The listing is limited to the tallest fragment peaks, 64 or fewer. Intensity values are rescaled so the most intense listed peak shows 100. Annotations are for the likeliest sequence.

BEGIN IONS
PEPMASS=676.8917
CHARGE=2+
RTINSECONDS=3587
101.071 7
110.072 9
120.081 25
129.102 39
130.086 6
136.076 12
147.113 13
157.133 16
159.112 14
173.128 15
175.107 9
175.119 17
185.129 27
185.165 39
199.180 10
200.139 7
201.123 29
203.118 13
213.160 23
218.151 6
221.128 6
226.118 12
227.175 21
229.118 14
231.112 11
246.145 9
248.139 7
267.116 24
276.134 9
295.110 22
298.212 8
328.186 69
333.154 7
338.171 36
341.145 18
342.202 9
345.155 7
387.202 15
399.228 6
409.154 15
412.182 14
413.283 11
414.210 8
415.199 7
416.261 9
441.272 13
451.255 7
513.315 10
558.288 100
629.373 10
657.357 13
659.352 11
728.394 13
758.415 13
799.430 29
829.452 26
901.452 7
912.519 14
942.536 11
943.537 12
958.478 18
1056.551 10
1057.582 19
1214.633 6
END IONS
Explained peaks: 147.113: y(1) +K, 218.151: y(2) +A, 558.288: y(5) +PQD, 657.357: y(6) +V, 728.394: y(7) +A, 799.430: y(8) +A, 912.519: y(9) +I, 213.160: b(2) +LV, 328.186: b(3) +D, 441.272: b(4) +I, 129.102: y(1)-18, 130.086: y(1)-17, 200.139: y(2)-18, 201.123: y(2)-17, 185.165: a(2), 298.212: IIA internal, 341.145: PQD internal, 342.202: DII internal, 412.182: PQDA internal, 101.071: imm(Q)
Sequence: LVDIIAAVPQDAK
ID confidence: 99%
Formula: C61H105N15O19
Calculated monoisotopic mass: 1351.7711 Da
Cleavages seen: 9 of 12
Protein's organism: Drosophila melanogaster
Measured neutral mass: 1351.769 Da
Order taken from the database: L1-V2, P9-D11

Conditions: Sampled organism(s): Drosophila melanogaster. Digestion: trypsin. Recorded with HCD fragmentation (instrument: Q Exactive).